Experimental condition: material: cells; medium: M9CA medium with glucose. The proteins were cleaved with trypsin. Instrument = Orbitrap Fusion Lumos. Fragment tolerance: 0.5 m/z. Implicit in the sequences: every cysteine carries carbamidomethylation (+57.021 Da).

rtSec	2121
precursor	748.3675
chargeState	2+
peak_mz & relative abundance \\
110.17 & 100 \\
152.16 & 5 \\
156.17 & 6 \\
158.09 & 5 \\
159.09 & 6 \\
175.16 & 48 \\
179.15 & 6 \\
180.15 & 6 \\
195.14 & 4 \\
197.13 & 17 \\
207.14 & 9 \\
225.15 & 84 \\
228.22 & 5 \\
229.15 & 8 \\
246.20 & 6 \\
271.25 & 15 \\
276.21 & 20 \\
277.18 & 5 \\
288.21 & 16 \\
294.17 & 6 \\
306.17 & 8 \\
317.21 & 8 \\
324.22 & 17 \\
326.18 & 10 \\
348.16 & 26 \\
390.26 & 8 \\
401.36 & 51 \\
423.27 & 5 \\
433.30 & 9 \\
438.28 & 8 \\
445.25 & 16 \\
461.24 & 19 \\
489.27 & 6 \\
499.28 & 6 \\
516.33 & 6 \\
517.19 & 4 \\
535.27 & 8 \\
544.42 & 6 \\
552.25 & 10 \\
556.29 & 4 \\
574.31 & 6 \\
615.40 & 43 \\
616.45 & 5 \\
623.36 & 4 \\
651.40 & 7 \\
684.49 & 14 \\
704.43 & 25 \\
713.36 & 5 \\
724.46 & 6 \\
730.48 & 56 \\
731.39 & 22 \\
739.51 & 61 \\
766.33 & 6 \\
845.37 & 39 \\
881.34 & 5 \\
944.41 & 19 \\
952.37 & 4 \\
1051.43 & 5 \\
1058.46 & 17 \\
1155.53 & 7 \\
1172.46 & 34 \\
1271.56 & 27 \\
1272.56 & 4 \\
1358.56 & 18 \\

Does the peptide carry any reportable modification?
No reportable modification.

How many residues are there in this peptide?
The peptide has 14 residues.

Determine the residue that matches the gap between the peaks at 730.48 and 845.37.
The match is aspartate (D): gap 114.89, residue mass 115.03.

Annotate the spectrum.
158.09 is y(1)-NH3 | 175.16 is y(1) | 197.13 is a(2) | 207.14 is b(2)-H2O | 225.15 is b(2) | 228.22 is y(2)-H2O | 229.15 is y(2)-NH3 | 246.20 is y(2) | 306.17 is b(3)-H2O | 317.21 is y(3) | 324.22 is b(3) | 423.27 is y(8)²⁺ | 438.28 is b(4) | 445.25 is y(4) | 535.27 is b(5)-NH3 | 544.42 is y(5) | 552.25 is b(5) | 615.40 is y(6) | 616.45 is y(6) isotope | 623.36 is a(6) | 651.40 is b(6) | 713.36 is y(7)-NH3 | 730.48 is y(7) | 731.39 is y(7) isotope | 739.51 is precursor-H2O²⁺ | 766.33 is b(7) | 845.37 is y(8) | 881.34 is b(8) | 944.41 is y(9) | 952.37 is b(9) | 1051.43 is b(10) | 1058.46 is y(10) | 1155.53 is y(11)-NH3 | 1172.46 is y(11) | 1271.56 is y(12) | 1272.56 is y(12) isotope | 1358.56 is y(13)

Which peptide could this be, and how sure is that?
HSVNNVDDAVQAAR (confidence 99%)

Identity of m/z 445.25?
m/z 445.25 represents y(4), namely the last 4 residues (QAAR), charge 1+.

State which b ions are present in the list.
b2, b3, b4, b5, b6, b7, b8, b9 and b10.